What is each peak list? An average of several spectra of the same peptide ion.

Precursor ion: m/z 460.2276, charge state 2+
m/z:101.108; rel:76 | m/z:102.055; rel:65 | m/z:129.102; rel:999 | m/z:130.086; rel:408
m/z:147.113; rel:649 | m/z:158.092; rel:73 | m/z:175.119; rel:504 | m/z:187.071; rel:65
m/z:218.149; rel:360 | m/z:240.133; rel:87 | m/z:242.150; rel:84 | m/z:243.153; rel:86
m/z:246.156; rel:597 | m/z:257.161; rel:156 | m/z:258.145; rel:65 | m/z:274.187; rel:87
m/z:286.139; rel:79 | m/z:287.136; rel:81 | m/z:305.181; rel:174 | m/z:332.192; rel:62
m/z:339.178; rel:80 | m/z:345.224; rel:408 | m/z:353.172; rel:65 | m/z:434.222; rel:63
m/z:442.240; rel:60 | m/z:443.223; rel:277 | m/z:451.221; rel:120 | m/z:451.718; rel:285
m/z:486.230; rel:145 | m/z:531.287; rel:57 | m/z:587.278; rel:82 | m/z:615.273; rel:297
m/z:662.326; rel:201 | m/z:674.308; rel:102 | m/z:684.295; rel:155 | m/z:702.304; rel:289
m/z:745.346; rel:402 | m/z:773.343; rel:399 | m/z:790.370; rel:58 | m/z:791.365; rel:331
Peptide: REAEESAK
How sure: 99%
Modifications: none; Chemical formula: C36H62N12O16; Residues whose order the peaks leave open: R1-E4
Matched peaks:
ion	m/z
y1-H2O	129.102
y1	147.113
y1-NH3	130.086
a7	745.346
b7	773.343
y2	218.149
b5	615.273
b6	702.304
precursor-NH3 2+	451.718
y3	305.181
b6-H2O	684.295
b4	486.230
precursor-H2O 2+	451.221
a6	674.308
a5	587.278
b3-H2O	339.178
immonium K	101.108
immonium E	102.055
y4	434.222

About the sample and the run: The analysed material came from Escherichia coli. Fragmentation technique: HCD.